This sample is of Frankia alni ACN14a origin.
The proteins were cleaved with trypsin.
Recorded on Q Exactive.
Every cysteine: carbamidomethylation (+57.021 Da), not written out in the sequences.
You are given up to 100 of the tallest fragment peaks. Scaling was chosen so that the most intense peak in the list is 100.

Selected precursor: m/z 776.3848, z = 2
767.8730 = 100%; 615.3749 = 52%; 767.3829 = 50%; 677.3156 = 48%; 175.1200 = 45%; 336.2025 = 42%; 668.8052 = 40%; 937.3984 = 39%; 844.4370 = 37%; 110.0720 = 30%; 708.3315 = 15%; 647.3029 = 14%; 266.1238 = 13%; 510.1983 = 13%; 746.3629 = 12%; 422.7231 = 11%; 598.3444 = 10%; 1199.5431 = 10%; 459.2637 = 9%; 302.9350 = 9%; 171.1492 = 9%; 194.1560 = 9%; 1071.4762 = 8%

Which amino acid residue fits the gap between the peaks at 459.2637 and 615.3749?
Gap: 156.1112 | Match: arginine (R) | Residue mass: 156.1011

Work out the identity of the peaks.
175.1200: y1 +R, 459.2637: y4 +QGV, 615.3749: y5 +R, 844.4370: y7 +ND, 422.7231: y7 2+, 677.3156: y11 2+, 336.2025: b3 +VVH, 708.3315: b6 +QED, 937.3984: b8 +ND, 598.3444: y5-NH3, 1071.4762: y9-NH3, 1199.5431: y10-NH3, 668.8052: y11-NH3 2+, 171.1492: a2, 767.3829: precursor-H2O 2+, 767.8730: precursor-NH3 2+, 266.1238: internal HQ, 110.0720: imm. H

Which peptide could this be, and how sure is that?
VVHQEDNDRQGVR
ID confidence: high, 99%
Lower-ranked matches: nothing close

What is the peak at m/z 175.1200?
m/z 175.1200, ion y1, the last residue (R), charge 1+.

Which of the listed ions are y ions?
y1, y4, y5, y7 and y11.

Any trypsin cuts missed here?
Total missed: 1 (after R9).